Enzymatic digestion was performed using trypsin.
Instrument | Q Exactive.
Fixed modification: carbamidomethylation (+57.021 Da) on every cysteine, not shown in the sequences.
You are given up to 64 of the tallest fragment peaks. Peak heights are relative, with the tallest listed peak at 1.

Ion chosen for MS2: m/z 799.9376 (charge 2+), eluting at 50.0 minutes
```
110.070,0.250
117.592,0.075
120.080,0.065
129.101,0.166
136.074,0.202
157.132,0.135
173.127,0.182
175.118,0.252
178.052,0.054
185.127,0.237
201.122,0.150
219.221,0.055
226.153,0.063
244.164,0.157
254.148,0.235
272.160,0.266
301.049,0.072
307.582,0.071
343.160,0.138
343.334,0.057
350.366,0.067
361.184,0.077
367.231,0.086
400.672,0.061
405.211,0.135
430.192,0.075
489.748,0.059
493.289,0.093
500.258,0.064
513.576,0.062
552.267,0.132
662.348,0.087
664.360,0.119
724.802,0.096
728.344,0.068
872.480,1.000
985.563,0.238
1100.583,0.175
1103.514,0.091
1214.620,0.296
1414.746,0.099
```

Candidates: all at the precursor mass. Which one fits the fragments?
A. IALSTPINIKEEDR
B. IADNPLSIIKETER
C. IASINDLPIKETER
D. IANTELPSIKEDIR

The answer is IASINDLPIKETER, option C. In terms of matched b and y ions, the counts are 4 for A, 5 for B, 12 for C and 3 for D.

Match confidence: 0.99
Fragment annotation: a2 157.13, int(SI-28) 173.13, y1 175.12, b2 185.13, int(SI) 201.12, a3 244.16, b3-18 254.15, b3 272.16, int(IND) 343.16, b4-18 367.23, y3 405.21, int(SIND) 430.19, y8^2 493.29, y5 662.35, y11^2 664.36, y7 872.48, y8 985.56, y9 1100.58, y10 1214.62, y12 1414.75